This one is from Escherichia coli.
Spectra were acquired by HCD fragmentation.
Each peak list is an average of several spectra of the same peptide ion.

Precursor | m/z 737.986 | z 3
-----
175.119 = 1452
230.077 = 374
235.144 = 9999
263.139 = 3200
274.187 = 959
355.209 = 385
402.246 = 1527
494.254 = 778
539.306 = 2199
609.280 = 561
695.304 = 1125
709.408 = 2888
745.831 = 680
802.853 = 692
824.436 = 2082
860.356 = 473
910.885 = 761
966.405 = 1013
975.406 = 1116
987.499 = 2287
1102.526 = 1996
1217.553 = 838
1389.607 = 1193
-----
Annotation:
175.119 y1 +R
274.187 y2 +V
402.246 y3 +Q
539.306 y4 +H
709.408 y6 +GL
355.209 y6++
824.436 y7 +D
987.499 y8 +Y
494.254 y8++
1102.526 y9 +N(deam)
1217.553 y10 +D
609.280 y10++
1389.607 y12 +GD
695.304 y12++
745.831 y13++ +T
802.853 y14++ +N
860.356 y15++ +D
910.885 y16++ +T
975.406 y17++ +E
263.139 b2 +YV
966.405 y17-H2O++
235.144 a2
230.077 internal DN
Putative IDs:
#1 YVETDNTGDDN(deam)YDGLHQVR, 0.99
Mods: deamidation on N11 | Molecular formula: C92H134N26O38 | Calculated mass: 2210.9352 Da | Backbone bonds with an ion: 15 of 18 | Organism: Escherichia coli | Order taken from the database: Y1-V2, G8-D9, G14-L15